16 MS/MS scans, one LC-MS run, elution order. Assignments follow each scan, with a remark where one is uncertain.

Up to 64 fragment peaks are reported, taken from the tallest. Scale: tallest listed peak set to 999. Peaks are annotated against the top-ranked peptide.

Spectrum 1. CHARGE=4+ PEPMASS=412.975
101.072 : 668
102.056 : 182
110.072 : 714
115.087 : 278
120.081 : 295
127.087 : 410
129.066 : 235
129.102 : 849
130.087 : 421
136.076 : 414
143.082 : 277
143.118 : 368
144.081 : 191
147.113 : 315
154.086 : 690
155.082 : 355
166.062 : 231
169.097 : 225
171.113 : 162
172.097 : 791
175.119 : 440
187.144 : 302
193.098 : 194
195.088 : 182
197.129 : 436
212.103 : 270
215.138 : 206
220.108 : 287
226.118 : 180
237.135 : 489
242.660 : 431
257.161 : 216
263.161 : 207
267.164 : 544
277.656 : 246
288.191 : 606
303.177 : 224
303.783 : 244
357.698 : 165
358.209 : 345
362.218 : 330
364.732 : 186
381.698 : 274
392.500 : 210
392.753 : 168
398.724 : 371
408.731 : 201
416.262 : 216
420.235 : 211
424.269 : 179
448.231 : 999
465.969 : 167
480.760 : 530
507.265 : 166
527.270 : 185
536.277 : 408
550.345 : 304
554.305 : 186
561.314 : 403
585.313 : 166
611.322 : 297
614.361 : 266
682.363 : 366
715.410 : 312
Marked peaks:
- y1, 147.113
- y3, 358.209
- y5, 614.361
- y6, 715.410
- y7^2, 408.731
- y9^2, 480.760
- b2, 237.135
- b5, 448.231
- b6, 561.314
- y1-18, 129.102
- y1-17, 130.087
- y10-17^2, 536.277
- a5, 420.235
- int(GPG), 212.103
- imm(Q), 101.072
- imm(H), 110.072
Possible peptides:
- VHGPGIQSGTTNK[Methyl]PNK (0.85)

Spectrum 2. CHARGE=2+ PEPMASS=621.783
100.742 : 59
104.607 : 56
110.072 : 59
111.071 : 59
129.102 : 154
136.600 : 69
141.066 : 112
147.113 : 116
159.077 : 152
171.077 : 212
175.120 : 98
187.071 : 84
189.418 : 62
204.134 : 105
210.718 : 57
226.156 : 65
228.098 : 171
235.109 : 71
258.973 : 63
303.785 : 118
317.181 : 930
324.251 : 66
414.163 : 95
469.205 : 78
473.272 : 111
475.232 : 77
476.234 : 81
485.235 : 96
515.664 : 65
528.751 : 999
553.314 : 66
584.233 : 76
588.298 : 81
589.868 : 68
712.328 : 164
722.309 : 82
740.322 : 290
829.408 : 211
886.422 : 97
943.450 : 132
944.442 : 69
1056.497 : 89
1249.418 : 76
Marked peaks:
- y1, 147.113
- y2, 204.134
- y3, 317.181
- y5, 473.272
- y6, 588.298
- y9, 829.408
- y10, 886.422
- y11, 943.450
- y12, 1056.497
- y12^2, 528.751
- b2, 187.071
- b5, 414.163
- b7, 584.233
- y1-18, 129.102
- a2, 159.077
- int(P[Oxidation]G), 171.077
- int(P[Oxidation]GG), 228.098
- int(P[Oxidation]GGP[Oxidation]GA), 469.205
Possible peptides:
- GEP[Oxidation]GGP[Oxidation]GADGVP[Oxidation]GK (0.75)

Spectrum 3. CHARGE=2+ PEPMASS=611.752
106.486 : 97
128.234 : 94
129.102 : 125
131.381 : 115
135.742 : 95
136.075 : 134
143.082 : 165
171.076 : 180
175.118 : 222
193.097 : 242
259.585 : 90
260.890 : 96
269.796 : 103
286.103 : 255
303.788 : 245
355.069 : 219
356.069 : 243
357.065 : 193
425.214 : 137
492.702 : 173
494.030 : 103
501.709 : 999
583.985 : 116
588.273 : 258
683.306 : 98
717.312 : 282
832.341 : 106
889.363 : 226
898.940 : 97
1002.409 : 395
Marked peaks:
- y1, 175.118
- y6, 588.273
- y7, 717.312
- y8, 832.341
- y9, 889.363
- y10, 1002.409
- y10^2, 501.709
- y10-18^2, 492.702
- a2, 193.097
- int(P[Oxidation]G-28), 143.082
- int(P[Oxidation]G), 171.076
- int(P[Oxidation]GD), 286.103
- imm(Y), 136.075
Possible peptides:
- GYP[Oxidation]GDEGGP[Oxidation]GER (0.75)

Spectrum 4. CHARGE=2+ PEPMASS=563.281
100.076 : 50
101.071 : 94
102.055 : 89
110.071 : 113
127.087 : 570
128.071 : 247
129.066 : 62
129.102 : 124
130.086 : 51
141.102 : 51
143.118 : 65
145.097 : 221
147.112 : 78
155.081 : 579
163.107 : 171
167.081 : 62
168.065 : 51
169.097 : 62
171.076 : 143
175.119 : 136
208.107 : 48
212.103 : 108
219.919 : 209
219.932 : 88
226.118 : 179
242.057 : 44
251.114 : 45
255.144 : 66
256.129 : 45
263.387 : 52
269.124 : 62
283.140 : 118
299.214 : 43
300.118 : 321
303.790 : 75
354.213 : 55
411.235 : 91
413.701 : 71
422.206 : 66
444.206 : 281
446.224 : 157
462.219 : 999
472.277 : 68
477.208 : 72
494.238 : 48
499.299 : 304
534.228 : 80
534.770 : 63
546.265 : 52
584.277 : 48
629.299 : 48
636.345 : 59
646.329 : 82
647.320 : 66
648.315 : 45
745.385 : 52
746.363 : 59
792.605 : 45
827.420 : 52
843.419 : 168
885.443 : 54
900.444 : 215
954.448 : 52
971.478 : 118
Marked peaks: none made
Possible peptides: none found

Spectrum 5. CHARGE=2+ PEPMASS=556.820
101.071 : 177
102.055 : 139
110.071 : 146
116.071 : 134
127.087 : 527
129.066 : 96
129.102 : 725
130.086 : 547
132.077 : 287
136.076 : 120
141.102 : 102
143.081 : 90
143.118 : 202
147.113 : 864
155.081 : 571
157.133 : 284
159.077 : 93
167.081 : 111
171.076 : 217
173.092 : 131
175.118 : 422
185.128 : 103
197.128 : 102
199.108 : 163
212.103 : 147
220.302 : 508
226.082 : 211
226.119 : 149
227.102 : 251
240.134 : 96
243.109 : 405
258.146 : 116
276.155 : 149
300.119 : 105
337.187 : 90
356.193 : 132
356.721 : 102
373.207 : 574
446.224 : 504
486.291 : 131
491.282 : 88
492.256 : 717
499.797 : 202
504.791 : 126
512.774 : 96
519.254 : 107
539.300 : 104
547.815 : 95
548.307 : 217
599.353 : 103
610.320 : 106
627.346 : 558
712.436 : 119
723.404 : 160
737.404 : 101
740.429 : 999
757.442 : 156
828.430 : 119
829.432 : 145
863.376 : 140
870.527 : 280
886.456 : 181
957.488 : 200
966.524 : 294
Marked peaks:
- y1, 147.113
- y2, 276.155
- y3, 373.207
- y4, 486.291
- y6, 757.442
- y7, 870.527
- y8^2, 499.797
- b2, 243.109
- b3, 356.193
- b5, 627.346
- b6, 740.429
- b8, 966.524
- y1-18, 129.102
- y1-17, 130.086
- y2-18, 258.146
- y8-17^2, 491.282
- b2-17, 226.082
- b5-17, 610.320
- b6-17, 723.404
- a5, 599.353
- a6, 712.436
- parent-18^2, 547.815
- parent-17^2, 548.307
- int(PE-28), 199.108
- int(PE), 227.102
- imm(Q), 101.071
- imm(E), 102.055
Possible peptides:
- NQLK[Methyl]ELPEK (0.75)
- NQLKE[Methyl]LPEK (0.15)
Same sequence; the site is what is uncertain.

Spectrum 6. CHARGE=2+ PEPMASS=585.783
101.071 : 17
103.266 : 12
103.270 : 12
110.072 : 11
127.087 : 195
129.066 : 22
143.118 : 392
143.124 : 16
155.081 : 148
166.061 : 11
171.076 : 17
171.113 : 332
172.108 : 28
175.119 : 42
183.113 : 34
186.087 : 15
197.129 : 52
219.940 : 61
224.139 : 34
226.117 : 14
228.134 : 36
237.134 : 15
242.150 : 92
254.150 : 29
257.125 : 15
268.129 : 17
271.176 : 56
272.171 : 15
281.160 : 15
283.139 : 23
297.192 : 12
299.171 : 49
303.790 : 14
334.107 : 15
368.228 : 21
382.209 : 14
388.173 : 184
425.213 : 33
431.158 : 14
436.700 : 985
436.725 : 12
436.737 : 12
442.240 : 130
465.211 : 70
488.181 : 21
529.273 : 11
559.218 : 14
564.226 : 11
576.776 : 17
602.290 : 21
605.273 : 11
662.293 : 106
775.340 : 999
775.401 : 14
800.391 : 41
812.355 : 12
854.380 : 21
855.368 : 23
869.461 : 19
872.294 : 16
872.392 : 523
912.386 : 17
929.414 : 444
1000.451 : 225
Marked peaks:
- y1, 175.119
- y5, 605.273
- y6, 662.293
- y7, 775.340
- y7^2, 388.173
- y8, 872.392
- y8^2, 436.700
- y9, 929.414
- y9^2, 465.211
- y10, 1000.451
- b2, 171.113
- b3, 242.150
- b4, 299.171
- y8-17, 855.368
- y9-17, 912.386
- b3-18, 224.139
- b4-18, 281.160
- a2, 143.118
- a4, 271.176
- parent-18^2, 576.776
- int(AG-28), 101.071
- int(GP-28), 127.087
- int(AG), 129.066
- int(GP), 155.081
- int(P[Oxidation]G), 171.076
- int(AGP), 226.117
- int(GPP[Oxidation]), 268.129
- int(P[Oxidation]GM[Oxidation]P[Oxidation]), 431.158
- int(P[Oxidation]GM[Oxidation]P[Oxidation]G), 488.181
Possible peptides:
- GLAGPP[Oxidation]GM[Oxidation]P[Oxidation]GP[Oxidation]R (0.75)

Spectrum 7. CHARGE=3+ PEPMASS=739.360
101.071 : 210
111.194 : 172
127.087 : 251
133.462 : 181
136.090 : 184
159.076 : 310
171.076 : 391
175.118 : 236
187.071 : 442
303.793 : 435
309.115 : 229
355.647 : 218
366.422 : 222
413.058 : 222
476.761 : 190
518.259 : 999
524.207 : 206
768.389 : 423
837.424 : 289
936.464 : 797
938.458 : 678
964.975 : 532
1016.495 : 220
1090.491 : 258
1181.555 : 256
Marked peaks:
- y8, 768.389
- y10, 938.458
- y11^2, 518.259
- y20^2, 936.464
- y21^2, 964.975
- b2, 187.071
- b13, 1181.555
- a2, 159.076
- int(P[Oxidation]G), 171.076
Possible peptides:
- GETGPAGRP[Oxidation]GEVGPP[Oxidation]GPP[Oxidation]GPAGEK (0.30)

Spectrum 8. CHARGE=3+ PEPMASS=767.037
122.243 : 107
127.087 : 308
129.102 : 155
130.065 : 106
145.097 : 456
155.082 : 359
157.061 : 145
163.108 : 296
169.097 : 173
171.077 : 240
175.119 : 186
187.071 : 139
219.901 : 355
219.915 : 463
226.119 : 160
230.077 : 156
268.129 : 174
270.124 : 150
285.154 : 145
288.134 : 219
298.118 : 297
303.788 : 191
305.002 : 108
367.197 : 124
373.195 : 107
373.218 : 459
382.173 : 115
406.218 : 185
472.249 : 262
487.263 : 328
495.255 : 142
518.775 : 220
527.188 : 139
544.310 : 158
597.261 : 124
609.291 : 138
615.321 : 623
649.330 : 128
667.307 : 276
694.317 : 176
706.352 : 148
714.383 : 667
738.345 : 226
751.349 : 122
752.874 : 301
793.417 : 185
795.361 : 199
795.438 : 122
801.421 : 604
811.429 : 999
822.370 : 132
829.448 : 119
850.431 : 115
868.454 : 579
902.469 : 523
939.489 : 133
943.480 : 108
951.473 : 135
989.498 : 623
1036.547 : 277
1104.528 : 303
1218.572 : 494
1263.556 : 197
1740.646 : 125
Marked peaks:
- y5, 544.310
- y7, 714.383
- y8, 811.429
- y8^2, 406.218
- y9, 868.454
- y10, 939.489
- y11, 1036.547
- y11^2, 518.775
- y17^2, 752.874
- y22^2, 951.473
- b2, 187.071
- b8, 667.307
- b9, 738.345
- b10, 795.361
- b16, 1263.556
- y1-18, 129.102
- int(AGP), 226.119
- int(GPP[Oxidation]), 268.129
- int(QGV), 285.154
- int(PP[Oxidation]GV), 367.197
- int(PP[Oxidation]GVAG), 495.255
Possible peptides:
- GEGGPP[Oxidation]GVAGPP[Oxidation]GGSGPAGPP[Oxidation]GP[Oxidation]QGVK (0.35)

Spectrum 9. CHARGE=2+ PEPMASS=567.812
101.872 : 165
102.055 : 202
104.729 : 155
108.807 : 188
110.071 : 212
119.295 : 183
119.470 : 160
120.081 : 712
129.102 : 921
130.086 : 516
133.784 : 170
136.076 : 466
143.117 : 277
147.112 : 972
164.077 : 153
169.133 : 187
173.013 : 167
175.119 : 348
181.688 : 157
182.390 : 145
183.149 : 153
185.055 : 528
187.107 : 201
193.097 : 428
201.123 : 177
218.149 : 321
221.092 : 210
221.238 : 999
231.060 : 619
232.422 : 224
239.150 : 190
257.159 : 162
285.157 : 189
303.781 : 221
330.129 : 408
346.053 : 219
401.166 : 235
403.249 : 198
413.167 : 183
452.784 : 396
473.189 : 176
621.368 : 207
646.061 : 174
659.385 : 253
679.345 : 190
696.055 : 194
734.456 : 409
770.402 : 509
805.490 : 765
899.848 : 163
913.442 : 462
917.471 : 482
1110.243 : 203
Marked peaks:
- y1, 147.112
- y2, 218.149
- y5, 621.368
- y6, 734.456
- y7, 805.490
- y7^2, 403.249
- y8^2, 452.784
- b2, 231.060
- b3, 330.129
- b4, 401.166
- b7, 770.402
- b8, 917.471
- y1-18, 129.102
- y1-17, 130.086
- y2-17, 201.123
- int(K[Methyl]N), 257.159
- imm(F), 120.081
Possible peptides:
- DDVALK[Methyl]NFAK (0.85)

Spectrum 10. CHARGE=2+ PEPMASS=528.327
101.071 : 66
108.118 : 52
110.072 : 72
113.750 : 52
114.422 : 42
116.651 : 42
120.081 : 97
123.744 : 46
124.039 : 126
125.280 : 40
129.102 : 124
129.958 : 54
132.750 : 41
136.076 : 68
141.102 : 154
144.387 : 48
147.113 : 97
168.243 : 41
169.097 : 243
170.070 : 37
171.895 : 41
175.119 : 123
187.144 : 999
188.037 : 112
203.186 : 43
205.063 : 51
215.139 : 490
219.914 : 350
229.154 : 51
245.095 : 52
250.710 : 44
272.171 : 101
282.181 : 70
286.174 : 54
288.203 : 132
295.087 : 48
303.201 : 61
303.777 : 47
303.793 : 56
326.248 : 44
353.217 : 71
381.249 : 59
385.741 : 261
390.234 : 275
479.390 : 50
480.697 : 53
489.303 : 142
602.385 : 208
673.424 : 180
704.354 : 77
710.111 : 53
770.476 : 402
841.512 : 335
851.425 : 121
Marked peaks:
- y1, 147.113
- y2, 303.201
- y3, 390.234
- y4, 489.303
- y5, 602.385
- y6, 673.424
- y7, 770.476
- y7^2, 385.741
- y8, 841.512
- b2, 215.139
- b3, 286.174
- y1-18, 129.102
- a2, 187.144
- int(AP-28), 141.102
- int(AP), 169.097
- int(IAP), 282.181
- int(IAPA), 353.217
- int(PALV), 381.249
Possible peptides:
- TIAPALVSK[Formyl]K (0.90)

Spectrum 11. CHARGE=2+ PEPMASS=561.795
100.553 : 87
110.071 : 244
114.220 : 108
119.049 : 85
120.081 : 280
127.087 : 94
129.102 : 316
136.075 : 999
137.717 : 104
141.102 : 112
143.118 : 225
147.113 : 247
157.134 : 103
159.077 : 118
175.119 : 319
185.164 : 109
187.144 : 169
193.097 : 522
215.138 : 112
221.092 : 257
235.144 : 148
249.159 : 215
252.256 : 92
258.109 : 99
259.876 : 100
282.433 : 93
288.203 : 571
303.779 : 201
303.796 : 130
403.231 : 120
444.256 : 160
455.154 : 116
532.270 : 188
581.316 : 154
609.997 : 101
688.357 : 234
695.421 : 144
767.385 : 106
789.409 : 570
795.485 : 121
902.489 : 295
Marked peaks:
- y1, 175.119
- y2, 288.203
- y3, 403.231
- y4, 532.270
- y5, 688.357
- y6, 789.409
- y7, 902.489
- b2, 221.092
- a2, 193.097
- int(LT-28), 187.144
- int(LT), 215.138
- imm(Y), 136.075
Possible peptides:
- GYLTK[Formyl]EDLR (0.90)

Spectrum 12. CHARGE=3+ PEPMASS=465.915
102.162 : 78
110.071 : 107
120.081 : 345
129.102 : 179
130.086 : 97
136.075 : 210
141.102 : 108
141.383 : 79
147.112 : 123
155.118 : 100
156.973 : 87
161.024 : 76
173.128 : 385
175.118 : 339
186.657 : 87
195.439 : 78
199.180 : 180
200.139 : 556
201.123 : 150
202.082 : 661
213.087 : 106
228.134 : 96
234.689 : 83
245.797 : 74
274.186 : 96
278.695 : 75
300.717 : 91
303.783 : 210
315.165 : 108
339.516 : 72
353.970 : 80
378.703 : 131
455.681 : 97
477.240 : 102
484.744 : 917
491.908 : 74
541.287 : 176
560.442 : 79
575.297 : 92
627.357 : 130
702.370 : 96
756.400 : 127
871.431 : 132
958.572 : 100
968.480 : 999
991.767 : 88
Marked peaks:
- y1, 175.118
- y4, 627.357
- y5, 756.400
- y5^2, 378.703
- y6, 871.431
- y7, 968.480
- y7^2, 484.744
- y8^2, 541.287
- b2, 201.123
- b3, 315.165
- a2, 173.128
- int(NI-28), 200.139
- int(SN), 202.082
- int(PD), 213.087
- int(NI), 228.134
- imm(F), 120.081
- imm(Y), 136.075
Possible peptides:
- ISNIPDEYFK[Methyl]R (0.85)

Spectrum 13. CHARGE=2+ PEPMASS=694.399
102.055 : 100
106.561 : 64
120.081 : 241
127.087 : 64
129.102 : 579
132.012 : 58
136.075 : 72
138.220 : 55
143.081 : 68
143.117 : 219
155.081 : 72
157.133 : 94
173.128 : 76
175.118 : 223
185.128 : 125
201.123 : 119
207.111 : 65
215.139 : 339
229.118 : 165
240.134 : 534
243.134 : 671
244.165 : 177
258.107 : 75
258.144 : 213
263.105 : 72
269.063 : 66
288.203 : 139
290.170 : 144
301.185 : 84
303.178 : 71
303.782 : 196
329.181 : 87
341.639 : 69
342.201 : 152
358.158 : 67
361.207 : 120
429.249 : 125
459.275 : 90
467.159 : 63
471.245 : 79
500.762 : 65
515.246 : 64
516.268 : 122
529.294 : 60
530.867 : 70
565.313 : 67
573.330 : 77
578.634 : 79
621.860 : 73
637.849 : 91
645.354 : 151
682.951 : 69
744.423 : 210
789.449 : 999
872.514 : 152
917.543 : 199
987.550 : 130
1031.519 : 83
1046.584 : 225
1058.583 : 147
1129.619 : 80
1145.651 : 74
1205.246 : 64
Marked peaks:
- y2, 290.170
- y3, 361.207
- y7, 789.449
- y8, 917.543
- y8^2, 459.275
- y9, 1046.584
- y10, 1145.651
- y10^2, 573.330
- y11^2, 637.849
- b2, 243.134
- b3, 342.201
- b4, 471.245
- a2, 215.139
- int(EVE), 358.158
- int(PFAI), 429.249
- imm(E), 102.055
- imm(F), 120.081
Possible peptides:
- IEVEKPFAIAK[Methyl]E (0.75)
- IEVEKPFAIAKE[Methyl] (0.15)
Same sequence; the site is what is uncertain.

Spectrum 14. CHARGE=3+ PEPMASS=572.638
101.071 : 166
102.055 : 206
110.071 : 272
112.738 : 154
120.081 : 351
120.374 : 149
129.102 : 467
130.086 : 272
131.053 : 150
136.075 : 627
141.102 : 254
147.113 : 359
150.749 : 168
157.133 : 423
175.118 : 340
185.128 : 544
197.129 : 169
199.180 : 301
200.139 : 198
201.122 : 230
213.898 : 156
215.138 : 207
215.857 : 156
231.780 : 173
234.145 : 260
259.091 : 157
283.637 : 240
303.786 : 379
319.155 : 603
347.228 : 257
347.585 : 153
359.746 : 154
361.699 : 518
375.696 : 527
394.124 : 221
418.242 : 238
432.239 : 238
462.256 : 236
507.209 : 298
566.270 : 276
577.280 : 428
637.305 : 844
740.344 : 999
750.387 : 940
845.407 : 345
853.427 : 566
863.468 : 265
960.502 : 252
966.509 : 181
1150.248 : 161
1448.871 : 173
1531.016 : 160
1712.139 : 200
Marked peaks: none made
Possible peptides: unassigned

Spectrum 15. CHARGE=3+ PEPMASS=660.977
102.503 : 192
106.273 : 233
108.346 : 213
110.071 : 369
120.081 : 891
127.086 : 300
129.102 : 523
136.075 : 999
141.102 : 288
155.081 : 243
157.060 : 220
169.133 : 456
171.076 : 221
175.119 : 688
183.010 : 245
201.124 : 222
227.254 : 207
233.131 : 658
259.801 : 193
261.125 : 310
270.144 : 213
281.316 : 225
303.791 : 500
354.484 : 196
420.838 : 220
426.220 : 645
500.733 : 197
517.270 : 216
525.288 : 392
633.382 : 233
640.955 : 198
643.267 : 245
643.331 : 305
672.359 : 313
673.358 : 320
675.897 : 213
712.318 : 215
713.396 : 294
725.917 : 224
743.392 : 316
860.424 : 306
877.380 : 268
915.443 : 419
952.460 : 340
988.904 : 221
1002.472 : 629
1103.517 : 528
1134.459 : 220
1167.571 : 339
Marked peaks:
- y1, 175.119
- y4, 426.220
- y5, 525.288
- y6, 672.359
- y7, 743.392
- y9, 915.443
- y10, 1002.472
- y11, 1103.517
- b2, 261.125
- a2, 233.131
- imm(H), 110.071
- imm(F), 120.081
- y6 13C, 673.358
Possible peptides:
- M[Oxidation]LTGEESLTSGDAFVGGHR via the M+1 peak (0.99)

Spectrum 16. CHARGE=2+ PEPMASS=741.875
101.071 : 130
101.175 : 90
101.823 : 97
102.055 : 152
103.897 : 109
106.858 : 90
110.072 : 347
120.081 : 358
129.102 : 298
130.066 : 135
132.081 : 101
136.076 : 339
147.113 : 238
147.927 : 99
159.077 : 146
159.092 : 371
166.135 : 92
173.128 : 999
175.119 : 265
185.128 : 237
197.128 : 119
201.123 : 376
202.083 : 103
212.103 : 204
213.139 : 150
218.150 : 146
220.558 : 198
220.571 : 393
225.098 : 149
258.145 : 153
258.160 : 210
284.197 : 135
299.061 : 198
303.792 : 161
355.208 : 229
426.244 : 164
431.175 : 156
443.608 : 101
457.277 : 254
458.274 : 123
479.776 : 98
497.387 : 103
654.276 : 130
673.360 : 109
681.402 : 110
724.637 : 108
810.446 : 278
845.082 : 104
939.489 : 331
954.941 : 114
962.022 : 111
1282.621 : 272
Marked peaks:
- y1, 147.113
- y2, 218.150
- y3, 355.208
- y4, 426.244
- y6, 681.402
- y7, 810.446
- y8, 939.489
- y11, 1282.621
- b2, 201.123
- b4, 431.175
- y1-18, 129.102
- a2, 173.128
- imm(E), 102.055
- imm(H), 110.072
Possible peptides:
- SIDDLEEK[Formyl]VAHAK (0.90)

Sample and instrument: This sample is of Homo sapiens origin. Sample conditions: material: lung tissue, laser capture microdissected; clinical group: idiopathic pulmonary fibrosis. The proteins had been digested by trypsin. Instrument and fragmentation method: Q Exactive HF, HCD.